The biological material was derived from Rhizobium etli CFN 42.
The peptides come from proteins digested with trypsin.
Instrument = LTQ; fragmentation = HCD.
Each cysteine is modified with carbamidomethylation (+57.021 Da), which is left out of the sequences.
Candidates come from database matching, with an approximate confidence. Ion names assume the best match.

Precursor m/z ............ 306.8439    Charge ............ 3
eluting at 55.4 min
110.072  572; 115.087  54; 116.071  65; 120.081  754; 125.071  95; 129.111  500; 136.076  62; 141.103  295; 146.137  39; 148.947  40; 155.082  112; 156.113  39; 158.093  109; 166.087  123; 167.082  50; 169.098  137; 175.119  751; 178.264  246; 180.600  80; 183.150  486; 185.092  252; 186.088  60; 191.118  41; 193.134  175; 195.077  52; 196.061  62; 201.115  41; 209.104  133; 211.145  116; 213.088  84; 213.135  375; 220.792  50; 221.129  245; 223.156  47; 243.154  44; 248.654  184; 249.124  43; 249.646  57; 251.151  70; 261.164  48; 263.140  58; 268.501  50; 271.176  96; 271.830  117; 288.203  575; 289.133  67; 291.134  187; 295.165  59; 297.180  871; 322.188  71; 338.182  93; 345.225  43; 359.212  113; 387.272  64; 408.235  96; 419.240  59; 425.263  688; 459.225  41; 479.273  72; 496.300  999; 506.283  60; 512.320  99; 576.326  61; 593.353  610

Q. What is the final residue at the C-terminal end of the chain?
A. Arginine, i.e. R.

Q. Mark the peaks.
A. 175.119 = y1 +R | 288.203 = y2 +L | 425.263 = y3 +H | 213.135 = y3^2 | 496.300 = y4 +A | 248.654 = y4^2 | 593.353 = y5 +P | 297.180 = y5^2 | 268.501 = y7^3 +PL | 213.088 = b2 +DP | 158.093 = y1-NH3 | 271.176 = y2-NH3 | 408.235 = y3-NH3 | 479.273 = y4-NH3 | 576.326 = y5-NH3 | 195.077 = b2-H2O | 185.092 = a2 | 141.103 = internal PA-CO | 169.098 = internal PA | 183.150 = internal PL-CO | 209.104 = internal AH | 211.145 = internal PL | 223.156 = internal HL-CO | 251.151 = internal HL | 322.188 = internal AHL | 419.240 = internal LPAH | 110.072 = immonium H

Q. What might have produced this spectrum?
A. DPLPAHLR
Estimated probability: 99%